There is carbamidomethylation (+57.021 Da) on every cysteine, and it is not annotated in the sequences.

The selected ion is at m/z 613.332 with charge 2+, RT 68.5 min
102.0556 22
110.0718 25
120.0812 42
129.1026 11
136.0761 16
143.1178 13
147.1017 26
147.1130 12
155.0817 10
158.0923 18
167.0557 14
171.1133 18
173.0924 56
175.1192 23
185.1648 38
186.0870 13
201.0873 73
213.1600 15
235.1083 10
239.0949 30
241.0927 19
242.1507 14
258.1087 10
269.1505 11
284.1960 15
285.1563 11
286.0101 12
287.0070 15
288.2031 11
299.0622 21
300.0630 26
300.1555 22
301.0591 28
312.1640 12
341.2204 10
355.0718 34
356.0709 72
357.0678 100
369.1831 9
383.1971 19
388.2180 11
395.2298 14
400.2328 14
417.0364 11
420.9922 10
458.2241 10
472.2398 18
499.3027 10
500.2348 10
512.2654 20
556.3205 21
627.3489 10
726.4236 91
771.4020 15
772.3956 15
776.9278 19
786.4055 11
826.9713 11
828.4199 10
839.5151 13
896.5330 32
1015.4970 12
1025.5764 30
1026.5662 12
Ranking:
1. AEEGLLGGVAGPR (99%)
Formula: C52H88N16O18
Calculated monoisotopic mass: 1224.6463 Da
Share of listed intensity explained: 36%
Backbone bonds with an ion: 8 of 12
Protein match: Flagellar associated protein (CHLRE_02g077600v5, A0A2K3E0D7)
Position in protein: 1435-1447
Neutral mass: 1224.649 Da
Fragment assignments:
- imm(E), 102.0556
- y1-NH3, 158.0923
- a2, 173.0924
- y1, 175.1192
- b2, 201.0873
- internal GLL, 284.1960
- internal GGVA, 285.1563
- internal EGL, 300.1555
- y3-NH3, 312.1640
- internal GLLG, 341.2204
- y4, 400.2328
- a5, 472.2398
- y5, 499.3027
- b5, 500.2348
- y6, 556.3205
- y8, 726.4236
- y9, 839.5151
- y10, 896.5330
- y11, 1025.5764

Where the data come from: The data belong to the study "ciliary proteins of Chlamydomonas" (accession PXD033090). The biological source of the sample is Chlamydomonas reinhardtii. Cilia isolated by pH shock deciliation and sucrose gradient; RIPA lysis, acetone precipitation, reduction/alkylation, trypsin digestion in SDC; nano-LC C18 (EASY-nLC1200) on Q Exactive HF-X, DDA top 20 HCD; label-free quantification. Experimental condition: strain: 21gr (CC-1690, mt+); genotype: wild type; material: cilia. Cleaved with trypsin. Peptide fragmentation: HCD.